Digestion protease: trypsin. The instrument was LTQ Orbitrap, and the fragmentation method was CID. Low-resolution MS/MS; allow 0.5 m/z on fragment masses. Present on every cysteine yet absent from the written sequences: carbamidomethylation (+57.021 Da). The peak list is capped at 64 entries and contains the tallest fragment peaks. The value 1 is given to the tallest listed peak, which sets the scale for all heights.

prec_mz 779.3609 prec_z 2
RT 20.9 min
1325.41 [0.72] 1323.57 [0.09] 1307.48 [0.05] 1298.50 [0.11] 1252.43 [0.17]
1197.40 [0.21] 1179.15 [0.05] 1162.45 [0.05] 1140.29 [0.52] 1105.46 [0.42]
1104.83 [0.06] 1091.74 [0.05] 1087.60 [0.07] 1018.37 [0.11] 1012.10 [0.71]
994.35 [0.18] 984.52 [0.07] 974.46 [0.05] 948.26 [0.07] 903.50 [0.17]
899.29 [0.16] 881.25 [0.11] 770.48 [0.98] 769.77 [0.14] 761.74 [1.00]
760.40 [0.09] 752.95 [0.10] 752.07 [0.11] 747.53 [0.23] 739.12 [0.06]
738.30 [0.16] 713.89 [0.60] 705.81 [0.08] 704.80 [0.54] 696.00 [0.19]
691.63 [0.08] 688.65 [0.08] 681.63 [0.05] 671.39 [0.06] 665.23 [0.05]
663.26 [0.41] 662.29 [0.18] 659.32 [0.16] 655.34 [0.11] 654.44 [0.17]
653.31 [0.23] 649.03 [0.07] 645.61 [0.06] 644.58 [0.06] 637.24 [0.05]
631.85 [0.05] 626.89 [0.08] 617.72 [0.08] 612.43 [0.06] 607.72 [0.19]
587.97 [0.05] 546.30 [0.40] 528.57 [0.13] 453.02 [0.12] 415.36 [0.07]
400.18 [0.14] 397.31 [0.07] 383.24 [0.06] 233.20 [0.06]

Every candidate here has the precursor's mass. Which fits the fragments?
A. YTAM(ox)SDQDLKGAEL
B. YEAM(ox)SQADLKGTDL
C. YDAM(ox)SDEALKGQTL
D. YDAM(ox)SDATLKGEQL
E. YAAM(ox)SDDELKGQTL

Option E.

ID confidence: confident, 99%
Assigned peaks: 233.20 y2 | 400.18 y4-H2O | 453.02 b4 | 546.30 y5 | 617.72 y11-H2O(2+) | 626.89 y11(2+) | 637.24 b6-H2O | 653.31 y12-H2O(2+) | 659.32 y6 | 662.29 y12(2+) | 663.26 b12(2+) | 713.89 b13(2+) | 752.07 b7-H2O | 770.48 precursor-H2O(2+) | 881.25 b8-H2O | 899.29 b8 | 903.50 y8 | 994.35 b9-H2O | 1012.10 b9 | 1018.37 y9 | 1087.60 y10-H2O | 1105.46 y10 | 1140.29 b10 | 1197.40 b11 | 1252.43 y11 | 1307.48 b12-H2O | 1323.57 y12 | 1325.41 b12